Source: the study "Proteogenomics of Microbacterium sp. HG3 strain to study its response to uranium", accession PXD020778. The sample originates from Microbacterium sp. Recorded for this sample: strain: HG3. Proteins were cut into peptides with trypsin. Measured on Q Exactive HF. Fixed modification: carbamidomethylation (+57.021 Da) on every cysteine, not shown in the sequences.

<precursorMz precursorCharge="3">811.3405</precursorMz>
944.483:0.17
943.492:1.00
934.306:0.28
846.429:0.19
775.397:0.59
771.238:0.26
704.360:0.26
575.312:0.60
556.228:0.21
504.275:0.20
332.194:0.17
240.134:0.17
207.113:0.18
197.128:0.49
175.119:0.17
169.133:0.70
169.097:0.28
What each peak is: [(943.492, "y10"), (169.133, "int(PV-CO)"), (575.312, "y6"), (775.397, "y8"), (197.128, "int(PV)"), (934.306, "b7"), (169.097, "int(PA)"), (771.238, "b6"), (704.360, "y7"), (556.228, "int(PVEDD)"), (504.275, "y5"), (846.429, "y9"), (207.113, "a2"), (332.194, "y3"), (240.134, "int(PAA)")]
Peptide call: AYNCM[Oxidation]DYPVEDDPAAEAATNAK, strong
Modified residues: oxidation on M5
Elemental formula: C101H150N26O40S2
Backbone bonds with an ion: 9 of 21